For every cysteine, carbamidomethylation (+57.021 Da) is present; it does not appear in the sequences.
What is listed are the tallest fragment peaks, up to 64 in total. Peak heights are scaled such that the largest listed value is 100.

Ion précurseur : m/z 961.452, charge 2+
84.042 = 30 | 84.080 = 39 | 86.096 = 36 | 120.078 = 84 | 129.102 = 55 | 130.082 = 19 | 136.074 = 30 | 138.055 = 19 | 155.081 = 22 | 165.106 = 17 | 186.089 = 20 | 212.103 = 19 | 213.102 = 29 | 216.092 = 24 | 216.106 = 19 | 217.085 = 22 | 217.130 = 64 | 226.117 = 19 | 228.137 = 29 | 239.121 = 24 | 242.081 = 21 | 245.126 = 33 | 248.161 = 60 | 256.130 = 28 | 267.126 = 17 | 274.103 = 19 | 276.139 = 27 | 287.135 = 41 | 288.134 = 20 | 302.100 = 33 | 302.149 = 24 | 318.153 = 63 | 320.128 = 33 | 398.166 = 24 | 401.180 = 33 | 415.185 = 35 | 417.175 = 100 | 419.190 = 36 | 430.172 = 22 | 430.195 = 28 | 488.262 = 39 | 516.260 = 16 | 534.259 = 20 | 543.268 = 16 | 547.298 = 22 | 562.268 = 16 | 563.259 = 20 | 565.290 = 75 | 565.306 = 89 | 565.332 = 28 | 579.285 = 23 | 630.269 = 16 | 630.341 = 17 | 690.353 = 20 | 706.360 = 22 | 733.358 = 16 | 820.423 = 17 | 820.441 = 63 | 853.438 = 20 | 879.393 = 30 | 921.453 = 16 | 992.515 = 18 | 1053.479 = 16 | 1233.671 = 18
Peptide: GQTGGCQPASGTPGTPGYTK
Reliability: high
Close rivals: none close
Mods: only the fixed ones | Monoisotopic mass: 1920.8636 Da | Bond coverage: 7 of 19 | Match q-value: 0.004 | Cleavage: one end was not made by the enzyme
Fragment ions:
  248.161 y2
  565.290 y5
  820.423 y8
  921.453 y9
  186.089 b2
  287.135 b3
  401.180 b5
  129.102 y1-H2O
  130.082 y1-NH3
  547.298 y5-H2O
  84.042 imm Q-NH3
  84.080 imm K-NH3
  136.074 imm Y

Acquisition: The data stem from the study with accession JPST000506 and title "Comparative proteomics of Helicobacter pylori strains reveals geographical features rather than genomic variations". Digestion protease: trypsin.